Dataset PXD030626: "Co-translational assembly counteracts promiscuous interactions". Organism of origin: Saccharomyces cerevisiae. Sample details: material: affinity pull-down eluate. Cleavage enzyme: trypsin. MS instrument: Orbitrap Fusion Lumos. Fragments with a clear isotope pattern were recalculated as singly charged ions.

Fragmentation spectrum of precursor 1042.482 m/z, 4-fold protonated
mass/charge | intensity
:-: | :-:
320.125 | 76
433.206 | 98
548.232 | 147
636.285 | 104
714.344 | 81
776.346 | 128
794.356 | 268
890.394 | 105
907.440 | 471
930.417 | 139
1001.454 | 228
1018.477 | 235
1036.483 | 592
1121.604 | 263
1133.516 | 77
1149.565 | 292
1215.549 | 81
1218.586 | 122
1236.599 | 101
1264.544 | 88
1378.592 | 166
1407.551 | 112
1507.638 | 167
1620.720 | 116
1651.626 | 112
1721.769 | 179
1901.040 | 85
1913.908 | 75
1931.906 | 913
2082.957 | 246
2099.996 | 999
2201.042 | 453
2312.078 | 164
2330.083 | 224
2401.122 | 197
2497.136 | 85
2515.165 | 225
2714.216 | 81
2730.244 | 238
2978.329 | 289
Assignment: NHQQQSAIELSEASENAETPAPLTLENMDKLNDDEER
P(correct): 0.98
Modified residues: none; Theoretical neutral mass: 4165.8982 Da; Matched intensity: 83%; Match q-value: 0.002; Protein match: ADP-ribosylation factor guanine nucleotide-exchange factor SEC7 (SEC7, P11075); Species: Saccharomyces cerevisiae; Observed mass: 4165.899 Da
Marked peaks: 433.206 (y3+); 548.232 (y4+); 636.285 (b5+); 776.346 (b7-H2O+); 794.356 (b7+); 890.394 (y7+); 907.440 (b8+); 1001.454 (y8-NH3+); 1018.477 (y8+); 1036.483 (b9+); 1133.516 (y9+); 1149.565 (b10+); 1218.586 (b11-H2O+); 1236.599 (b11+); 1264.544 (y10+); 1378.592 (y11+); 1507.638 (y12+); 1620.720 (y13+); 1721.769 (y14+); 1913.908 (y16-H2O+); 1931.906 (y16+); 2082.957 (y18-NH3+); 2099.996 (y18+); 2201.042 (y19+); 2312.078 (y20-H2O+); 2330.083 (y20+); 2401.122 (y21+); 2497.136 (y22-H2O+); 2515.165 (y22+); 2714.216 (y24-NH3+)